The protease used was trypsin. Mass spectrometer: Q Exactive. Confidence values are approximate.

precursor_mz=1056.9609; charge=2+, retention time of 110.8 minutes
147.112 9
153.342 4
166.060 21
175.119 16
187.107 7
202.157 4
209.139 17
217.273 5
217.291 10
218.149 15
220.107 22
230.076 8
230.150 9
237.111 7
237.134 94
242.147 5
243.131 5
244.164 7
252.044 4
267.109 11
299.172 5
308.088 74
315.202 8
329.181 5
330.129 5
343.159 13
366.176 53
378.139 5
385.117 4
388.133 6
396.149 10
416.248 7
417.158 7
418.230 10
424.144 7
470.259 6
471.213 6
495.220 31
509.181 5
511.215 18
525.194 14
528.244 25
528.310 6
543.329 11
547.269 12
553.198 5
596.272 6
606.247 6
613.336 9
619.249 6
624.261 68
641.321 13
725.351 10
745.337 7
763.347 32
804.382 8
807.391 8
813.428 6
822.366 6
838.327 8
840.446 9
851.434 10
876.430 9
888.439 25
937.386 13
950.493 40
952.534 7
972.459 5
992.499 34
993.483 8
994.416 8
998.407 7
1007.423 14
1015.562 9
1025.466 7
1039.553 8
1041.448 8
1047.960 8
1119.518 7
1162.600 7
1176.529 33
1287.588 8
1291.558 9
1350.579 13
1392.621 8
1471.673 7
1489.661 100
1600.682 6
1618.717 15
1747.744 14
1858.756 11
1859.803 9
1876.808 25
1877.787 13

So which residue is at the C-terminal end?
Lysine (K)

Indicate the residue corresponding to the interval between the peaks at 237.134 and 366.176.
The peaks are 129.042 apart, matching glutamate (E) with residue mass 129.043.

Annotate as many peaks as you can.
y1 +K 147.112, y2 +A 218.149, y4 +AE 418.230, y5 +E 547.269, y7 +SE 763.347, y8 +I 876.430, y10 +NE 1119.518, y11 +G 1176.529, y12 +D 1291.558, y13 +T 1392.621, y14 +P 1489.661, y14++ 745.337, y15 +E 1618.717, y16 +E 1747.744, y17 +E 1876.808, y18++ +H 1007.423, b2 +VH 237.134, b3 +E 366.176, b4 +E 495.220, b5 +E 624.261, b7 +PT 822.366, b8 +D 937.386, b9 +G 994.416, b11++ +NE 619.249, b12 +I 1350.579, y3-H2O 329.181, y14-H2O 1471.673, y15-H2O 1600.682, y17-H2O 1858.756, y18-H2O++ 998.407, b5-H2O 606.247, b17-H2O 1877.787, a2 209.139, precursor-H2O++ 1047.960, internal EI 243.131, internal HE 267.109, internal EEA 330.129, internal HEE-H2O 378.139, internal EEE 388.133, internal HEE 396.149, internal SEEA 417.158, internal HEEE 525.194

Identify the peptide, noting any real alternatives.
VHEEEPTDGNEISEEAEAK
How sure: 99%

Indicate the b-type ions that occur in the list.
b2, b3, b4, b5, b7, b8, b9, b11 and b12.

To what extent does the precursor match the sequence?
Theoretical m/z 1056.9638; mass error -2.8 ppm.

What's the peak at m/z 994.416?
The signal at m/z 994.416 is annotated b9: the first 9 residues (VHEEEPTDG), charge 1+.